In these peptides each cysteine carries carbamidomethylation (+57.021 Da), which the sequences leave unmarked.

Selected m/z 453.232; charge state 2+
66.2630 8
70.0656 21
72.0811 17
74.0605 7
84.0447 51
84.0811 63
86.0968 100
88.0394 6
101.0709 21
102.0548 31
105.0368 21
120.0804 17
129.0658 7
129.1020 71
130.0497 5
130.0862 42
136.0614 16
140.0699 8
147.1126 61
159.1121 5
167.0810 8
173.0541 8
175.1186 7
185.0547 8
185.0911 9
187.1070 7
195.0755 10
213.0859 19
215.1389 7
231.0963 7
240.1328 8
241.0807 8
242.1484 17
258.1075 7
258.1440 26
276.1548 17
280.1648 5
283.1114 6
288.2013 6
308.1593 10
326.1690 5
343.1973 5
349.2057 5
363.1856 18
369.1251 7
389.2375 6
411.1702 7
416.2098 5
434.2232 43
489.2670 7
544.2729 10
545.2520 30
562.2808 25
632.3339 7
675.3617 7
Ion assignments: y1 +K = 147.1126 | y2 +E = 276.1548 | y3 +S = 363.1856 | y4 +A = 434.2232 | y5 +Q = 562.2808 | y6 +L = 675.3617 | b2 +ET = 231.0963 | y1-H2O = 129.1020 | y1-NH3 = 130.0862 | y2-H2O = 258.1440 | y4-H2O = 416.2098 | y5-H2O = 544.2729 | y5-NH3 = 545.2520 | b2-H2O = 213.0859 | b3-H2O = 326.1690 | a1 = 102.0548 | int. TL = 215.1389 | int. LQ = 242.1484 | int. TLQ = 343.1973 | imm. T = 74.0605 | imm. E-H2O = 84.0447 | imm. K-NH3 = 84.0811 | imm. L/I = 86.0968 | imm. Q = 101.0709
Possible sequences:
1. ETLQASEK, very high
Taxon: Macaca mulatta | Stretches of unproven order: E1-T2

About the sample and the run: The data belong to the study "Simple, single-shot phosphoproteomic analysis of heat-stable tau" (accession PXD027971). The study covers Macaca mulatta and Rattus norvegicus. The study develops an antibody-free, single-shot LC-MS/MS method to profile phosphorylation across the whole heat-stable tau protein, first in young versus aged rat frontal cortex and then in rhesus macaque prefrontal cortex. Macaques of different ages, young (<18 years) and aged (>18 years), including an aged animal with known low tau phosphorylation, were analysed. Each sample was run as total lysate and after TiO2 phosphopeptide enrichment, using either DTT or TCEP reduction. Recorded for this sample: material: dorsolateral prefrontal cortex; time: 7 years of age; age group: young; extract: heat-stable fraction, total lysate (unenriched). Peptides were generated by digestion with trypsin. MS used: Q Exactive.